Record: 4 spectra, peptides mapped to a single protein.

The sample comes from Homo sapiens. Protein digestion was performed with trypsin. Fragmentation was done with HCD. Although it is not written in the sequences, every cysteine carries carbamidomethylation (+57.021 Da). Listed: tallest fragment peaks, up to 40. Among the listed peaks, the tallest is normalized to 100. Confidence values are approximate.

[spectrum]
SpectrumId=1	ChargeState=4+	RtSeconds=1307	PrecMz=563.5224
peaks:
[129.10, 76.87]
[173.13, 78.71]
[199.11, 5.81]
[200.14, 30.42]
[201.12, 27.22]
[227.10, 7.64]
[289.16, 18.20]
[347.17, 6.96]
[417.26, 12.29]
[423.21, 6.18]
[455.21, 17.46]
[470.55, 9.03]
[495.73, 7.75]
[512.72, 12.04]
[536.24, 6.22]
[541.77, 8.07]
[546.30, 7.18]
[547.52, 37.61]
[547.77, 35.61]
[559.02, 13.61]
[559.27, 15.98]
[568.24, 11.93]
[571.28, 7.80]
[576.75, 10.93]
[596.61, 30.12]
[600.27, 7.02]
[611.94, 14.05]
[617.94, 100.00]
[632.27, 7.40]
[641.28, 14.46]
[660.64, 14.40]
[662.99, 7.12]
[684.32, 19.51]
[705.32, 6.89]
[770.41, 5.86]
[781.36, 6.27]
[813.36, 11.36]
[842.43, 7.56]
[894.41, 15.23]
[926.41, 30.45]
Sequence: SLAKPETDKEQDSEM(+15.99)EKGGR
Estimated confidence: 0.99
Annotation:
a2+ 173.13
int(PE-CO) 199.11
int(AK) 200.14
b2+ 201.12
int(PE) 227.10
y3+ 289.16
y6++ 347.17
y4+ 417.26
y8-CH4SO++ 423.21
y8++ 455.21
y12+++ 470.55
y17++++ 495.73
y9++ 512.72
y5+ 546.30
p-CH4SO++++ 547.52
p-CH4SO++++ isotope 547.77
p-H2O++++ 559.02
p-NH3++++ 559.27
y10-NH3++ 568.24
int(PETDK) 571.28
y10++ 576.75
y16+++ 617.94
y11-H2O++ 632.27
y11++ 641.28
y17+++ 660.64
y18+++ 684.32
y12++ 705.32
y14-CH4SO++ 781.36
y14++ 813.36
b8+ 842.43
y16-CH4SO++ 894.41
y16++ 926.41

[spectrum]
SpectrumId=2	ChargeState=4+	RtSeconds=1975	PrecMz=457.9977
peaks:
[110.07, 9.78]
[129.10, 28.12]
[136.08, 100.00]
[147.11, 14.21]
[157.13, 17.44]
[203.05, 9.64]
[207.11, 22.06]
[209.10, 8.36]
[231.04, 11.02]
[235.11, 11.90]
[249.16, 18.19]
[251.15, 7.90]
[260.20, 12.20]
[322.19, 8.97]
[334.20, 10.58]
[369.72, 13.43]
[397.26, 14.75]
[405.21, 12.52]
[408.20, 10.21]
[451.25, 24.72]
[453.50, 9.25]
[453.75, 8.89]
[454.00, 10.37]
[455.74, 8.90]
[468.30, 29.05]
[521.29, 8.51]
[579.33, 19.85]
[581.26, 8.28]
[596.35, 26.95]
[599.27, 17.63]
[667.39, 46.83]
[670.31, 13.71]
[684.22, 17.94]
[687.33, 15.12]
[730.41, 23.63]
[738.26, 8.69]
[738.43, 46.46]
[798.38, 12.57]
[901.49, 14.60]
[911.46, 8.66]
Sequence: QETKEAQLYAAQAHLK
Estimated confidence: 0.99
Annotation:
immonium H 110.07
y1-H2O+ 129.10
immonium Y 136.08
y1+ 147.11
int(YA-CO) 207.11
int(AH) 209.10
int(YA) 235.11
int(HL) 251.15
y2+ 260.20
int(AHL) 322.19
y6++ 334.20
y7++ 369.72
y3+ 397.26
int(QLY) 405.21
b7++ 408.20
y8++ 451.25
p-H2O++++ 453.50
p-NH3++++ 453.75
p-NH3++++ isotope 454.00
b8-H2O++ 455.74
y4+ 468.30
y5-NH3+ 579.33
y5+ 596.35
b5-NH3+ 599.27
y6+ 667.39
b6-NH3+ 670.31
b6+ 687.33
y7+ 738.43
b7-NH3+ 798.38
y8+ 901.49
b8-NH3+ 911.46

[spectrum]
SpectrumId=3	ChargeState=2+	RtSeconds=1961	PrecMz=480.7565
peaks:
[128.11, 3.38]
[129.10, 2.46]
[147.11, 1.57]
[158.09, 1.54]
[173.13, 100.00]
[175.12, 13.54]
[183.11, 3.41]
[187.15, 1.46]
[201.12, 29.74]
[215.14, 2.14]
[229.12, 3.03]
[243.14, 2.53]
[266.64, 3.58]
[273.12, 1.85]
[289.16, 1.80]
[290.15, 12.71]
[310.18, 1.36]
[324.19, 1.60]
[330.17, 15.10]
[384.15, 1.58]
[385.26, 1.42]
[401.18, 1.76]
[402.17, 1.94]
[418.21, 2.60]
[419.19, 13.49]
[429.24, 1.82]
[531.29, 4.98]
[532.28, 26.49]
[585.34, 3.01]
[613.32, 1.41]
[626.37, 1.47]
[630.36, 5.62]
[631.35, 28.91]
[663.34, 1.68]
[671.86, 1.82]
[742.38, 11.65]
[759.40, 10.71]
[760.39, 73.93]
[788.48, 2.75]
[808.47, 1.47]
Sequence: SIEVIEN(+0.98)R
Estimated confidence: 0.99
Annotation:
y1-NH3+ 158.09
a2+ 173.13
y1+ 175.12
b2-H2O+ 183.11
b2+ 201.12
int(IE-CO) 215.14
int(EV) 229.12
int(IE) 243.14
y4++ 266.64
y2-NH3+ 273.12
y2+ 290.15
b3+ 330.17
y3-H2O+ 401.18
y3-NH3+ 402.17
y3+ 419.19
b4+ 429.24
y4+ 532.28
y5+ 631.35
y6-H2O+ 742.38
y6+ 760.39

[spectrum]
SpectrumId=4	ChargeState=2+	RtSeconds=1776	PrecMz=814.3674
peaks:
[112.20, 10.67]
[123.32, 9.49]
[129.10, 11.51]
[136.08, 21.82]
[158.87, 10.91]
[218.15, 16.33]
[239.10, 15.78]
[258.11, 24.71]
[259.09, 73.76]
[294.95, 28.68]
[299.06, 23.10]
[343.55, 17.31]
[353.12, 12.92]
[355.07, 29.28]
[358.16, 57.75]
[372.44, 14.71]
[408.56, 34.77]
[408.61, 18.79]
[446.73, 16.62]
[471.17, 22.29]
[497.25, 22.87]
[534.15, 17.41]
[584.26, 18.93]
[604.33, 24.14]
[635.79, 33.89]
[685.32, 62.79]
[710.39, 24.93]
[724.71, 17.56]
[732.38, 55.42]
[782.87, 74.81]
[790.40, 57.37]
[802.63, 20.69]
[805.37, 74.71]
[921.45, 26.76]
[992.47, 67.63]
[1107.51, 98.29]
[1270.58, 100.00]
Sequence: EQ(+0.98)VYDAMGEKEEAK
Estimated confidence: 0.99
Annotation:
y1-H2O+ 129.10
immonium Y 136.08
y2+ 218.15
b2+ 259.09
b3+ 358.16
y5+ 604.33
y11++ 635.79
y12++ 685.32
y7+ 790.40
p-H2O++ 805.37
y8+ 921.45
y9+ 992.47
y10+ 1107.51
y11+ 1270.58

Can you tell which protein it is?
Nuclear autoantigenic sperm protein (NASP, P49321).

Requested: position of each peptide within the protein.
EQVYDAMGEKEEAK (145-158), SLAKPETDKEQDSEMEKGGR (164-183), QETKEAQLYAAQAHLK (532-547), SIEVIENR (610-617).

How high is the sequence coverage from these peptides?
58 of 788 residues; coverage 7%.